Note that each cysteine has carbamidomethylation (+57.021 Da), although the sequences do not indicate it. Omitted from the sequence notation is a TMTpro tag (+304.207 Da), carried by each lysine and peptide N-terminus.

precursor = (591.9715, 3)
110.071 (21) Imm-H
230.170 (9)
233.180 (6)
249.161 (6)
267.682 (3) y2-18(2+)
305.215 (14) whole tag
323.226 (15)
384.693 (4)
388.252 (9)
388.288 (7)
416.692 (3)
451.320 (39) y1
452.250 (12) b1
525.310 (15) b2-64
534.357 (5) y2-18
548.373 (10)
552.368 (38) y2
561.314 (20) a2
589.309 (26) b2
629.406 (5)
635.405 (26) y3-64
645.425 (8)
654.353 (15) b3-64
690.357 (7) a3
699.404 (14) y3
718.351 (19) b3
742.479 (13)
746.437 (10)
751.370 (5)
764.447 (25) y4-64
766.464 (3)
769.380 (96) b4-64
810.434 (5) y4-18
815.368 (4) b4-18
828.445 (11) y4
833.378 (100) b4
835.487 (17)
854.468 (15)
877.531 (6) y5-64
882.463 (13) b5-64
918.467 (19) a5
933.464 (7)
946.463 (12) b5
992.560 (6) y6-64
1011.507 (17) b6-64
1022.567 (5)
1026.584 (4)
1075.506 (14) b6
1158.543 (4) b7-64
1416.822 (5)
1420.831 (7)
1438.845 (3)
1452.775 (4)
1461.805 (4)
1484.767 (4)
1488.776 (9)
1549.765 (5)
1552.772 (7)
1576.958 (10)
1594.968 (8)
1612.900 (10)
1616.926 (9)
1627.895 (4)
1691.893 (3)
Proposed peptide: M[+15.9949]HEDIEM[+15.9949]TK [99%]
Modified residues: oxidation on M1 and oxidation on M7
Theoretical neutral mass: 1772.8934 Da
Error: -0.4 ppm
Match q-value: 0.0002
Precursor neutral mass: 1772.893 Da
Order not fixed by the main ion series: none

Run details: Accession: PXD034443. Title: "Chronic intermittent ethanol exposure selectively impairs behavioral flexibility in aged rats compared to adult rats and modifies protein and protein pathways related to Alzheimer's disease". The sample analysed here came from Rattus norvegicus. The sample: material: hippocampus; time: aged (70 weeks old at start); tmt mix: ethanol gavage and water gavage rats; fraction: 16. Digest: trypsin. Note that the instrument was Q Exactive HF.